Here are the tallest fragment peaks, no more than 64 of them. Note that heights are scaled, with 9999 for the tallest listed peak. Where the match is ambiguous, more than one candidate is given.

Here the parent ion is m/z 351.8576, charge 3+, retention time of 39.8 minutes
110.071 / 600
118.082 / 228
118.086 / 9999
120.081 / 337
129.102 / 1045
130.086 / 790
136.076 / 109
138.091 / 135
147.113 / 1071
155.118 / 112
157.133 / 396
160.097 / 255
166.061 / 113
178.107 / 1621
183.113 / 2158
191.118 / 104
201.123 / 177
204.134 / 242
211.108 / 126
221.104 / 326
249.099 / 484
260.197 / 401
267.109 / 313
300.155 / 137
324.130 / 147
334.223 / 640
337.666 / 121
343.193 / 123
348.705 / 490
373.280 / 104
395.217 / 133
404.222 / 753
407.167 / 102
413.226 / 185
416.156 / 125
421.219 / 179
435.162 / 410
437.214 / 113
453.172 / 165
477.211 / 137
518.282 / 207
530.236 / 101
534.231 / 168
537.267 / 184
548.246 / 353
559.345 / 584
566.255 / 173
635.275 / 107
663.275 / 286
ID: EVEHGELLK
How sure: near certain, 99%
Mods: none
Monoisotopic mass: 1052.5502 Da
Mass error: +0.7 ppm
Backbone bonds with an ion: 6 of 8
Source protein: Protein-glutamate methylesterase/protein-glutamine glutaminase (cheB, A0A857DMB8)
Residues: 239-247
Protein's organism: Dehalobacter restrictus
Neutral mass: 1052.551 Da
Stretches of unproven order: E1-V2, G5-E6
Explained peaks: immonium H 110.071; y1-H2O 129.102; y1-NH3 130.086; y1 147.113; a2 201.123; b2-H2O 211.108; y2 260.197; internal-GEL 300.155; internal-EHG 324.130; y6²⁺ 348.705; y3 373.280; y7-H2O²⁺ 404.222; y7²⁺ 413.226; internal-HGEL 437.214; internal-EHGE 453.172; b4-H2O 477.211; b5-H2O 534.231; y5 559.345; b6-H2O 663.275

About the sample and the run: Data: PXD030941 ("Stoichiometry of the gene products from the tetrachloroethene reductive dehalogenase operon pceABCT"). The sample was prepared from Dehalobacter restrictus. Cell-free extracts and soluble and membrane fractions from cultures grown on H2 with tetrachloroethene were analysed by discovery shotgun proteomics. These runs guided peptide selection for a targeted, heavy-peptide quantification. Peptides were generated by digestion with trypsin. MS2 spectra: HCD, acquired on Orbitrap Exploris 480.